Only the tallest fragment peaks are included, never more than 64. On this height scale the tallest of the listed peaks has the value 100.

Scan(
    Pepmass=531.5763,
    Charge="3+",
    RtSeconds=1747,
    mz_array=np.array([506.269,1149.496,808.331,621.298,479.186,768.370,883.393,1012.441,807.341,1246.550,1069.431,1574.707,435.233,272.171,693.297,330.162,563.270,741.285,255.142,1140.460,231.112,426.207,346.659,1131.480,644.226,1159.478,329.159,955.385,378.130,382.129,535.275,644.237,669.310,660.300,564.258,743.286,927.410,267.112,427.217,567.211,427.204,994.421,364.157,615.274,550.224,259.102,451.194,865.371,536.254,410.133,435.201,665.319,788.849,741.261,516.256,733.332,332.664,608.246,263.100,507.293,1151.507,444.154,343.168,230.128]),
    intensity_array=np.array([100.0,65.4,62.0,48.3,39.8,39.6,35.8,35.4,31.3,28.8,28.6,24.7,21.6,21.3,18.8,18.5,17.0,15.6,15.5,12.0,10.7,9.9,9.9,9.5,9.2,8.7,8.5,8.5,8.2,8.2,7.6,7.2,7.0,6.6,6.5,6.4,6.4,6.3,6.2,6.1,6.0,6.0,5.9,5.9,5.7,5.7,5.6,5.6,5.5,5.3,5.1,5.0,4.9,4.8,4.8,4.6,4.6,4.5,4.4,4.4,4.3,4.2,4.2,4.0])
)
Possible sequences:
#1 QFAPHEDFDAYPR (confident, 99%)
Precursor error: +0.9 ppm
Intensity explained: 76%
Backbone bonds with an ion: 9 of 12
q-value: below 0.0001
Protein match: Pantothenate synthetase (panC, Q9A6C8)
Residues whose order the peaks leave open: Q1-A3, P12-R13
Peak assignments: 255.142 y(2)-NH3; 263.100 DF internal; 272.171 y(2); 329.159 b(3)-H2O; 346.659 b(6)-H2O^2; 378.130 DFD internal; 426.207 b(4)-H2O; 427.204 b(4)-NH3; 435.201 APHE internal; 435.233 y(3); 479.186 PHED internal; 506.269 y(4); 563.270 b(5)-H2O; 564.258 b(5)-NH3; 615.274 y(10)-NH3^2; 621.298 y(5); 693.297 b(6)-NH3; 741.285 PHEDFD internal; 768.370 y(6); 807.341 b(7)-H2O; 808.331 b(7)-NH3; 865.371 y(7)-H2O; 883.393 y(7); 955.385 b(8)-NH3; 994.421 y(8)-H2O; 1012.441 y(8); 1069.431 b(9)-H2O; 1131.480 y(9)-H2O; 1140.460 b(10)-H2O; 1149.496 y(9); 1246.550 y(10)

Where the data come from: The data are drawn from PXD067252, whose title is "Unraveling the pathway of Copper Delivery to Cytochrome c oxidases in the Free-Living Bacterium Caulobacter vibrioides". The sample derives from Caulobacter vibrioides NA1000. Conditions of this sample: strain: NA1000; material: whole cells. Digest: trypsin. MS/MS acquired on timsTOF Pro.